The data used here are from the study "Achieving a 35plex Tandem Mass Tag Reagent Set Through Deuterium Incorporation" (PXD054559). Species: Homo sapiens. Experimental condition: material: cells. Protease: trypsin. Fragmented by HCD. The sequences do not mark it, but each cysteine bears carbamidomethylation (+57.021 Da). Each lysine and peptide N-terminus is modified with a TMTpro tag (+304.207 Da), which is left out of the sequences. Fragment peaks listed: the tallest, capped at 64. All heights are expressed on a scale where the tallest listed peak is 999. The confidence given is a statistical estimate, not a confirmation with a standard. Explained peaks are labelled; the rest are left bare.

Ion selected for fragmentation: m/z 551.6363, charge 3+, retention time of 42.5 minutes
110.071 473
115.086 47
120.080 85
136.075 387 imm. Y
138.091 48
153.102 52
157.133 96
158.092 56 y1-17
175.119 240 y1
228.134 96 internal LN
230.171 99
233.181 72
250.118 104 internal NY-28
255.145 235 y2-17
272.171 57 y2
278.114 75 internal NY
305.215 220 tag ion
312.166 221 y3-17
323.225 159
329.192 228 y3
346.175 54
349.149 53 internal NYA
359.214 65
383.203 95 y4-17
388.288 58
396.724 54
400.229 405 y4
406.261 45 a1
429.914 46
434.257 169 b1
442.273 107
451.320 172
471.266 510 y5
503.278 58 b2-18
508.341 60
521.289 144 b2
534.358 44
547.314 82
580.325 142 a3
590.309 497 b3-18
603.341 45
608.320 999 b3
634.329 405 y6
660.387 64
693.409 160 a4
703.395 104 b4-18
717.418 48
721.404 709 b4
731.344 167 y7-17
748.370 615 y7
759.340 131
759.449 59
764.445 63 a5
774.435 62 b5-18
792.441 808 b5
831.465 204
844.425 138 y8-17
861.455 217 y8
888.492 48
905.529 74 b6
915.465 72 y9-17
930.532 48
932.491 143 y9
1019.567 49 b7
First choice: ESSLALNYAAGPR
Confidence in the match: 99%
Mods: only the fixed ones | Molecular formula: C66[13C]7H118N18[15N]2O23 | Calculated mass: 1651.8854 Da | Matched intensity: 78% | Bonds covered: 12 of 12 | Organism: Homo sapiens | Precursor neutral mass: 1651.887 Da | Order not fixed by the main ion series: none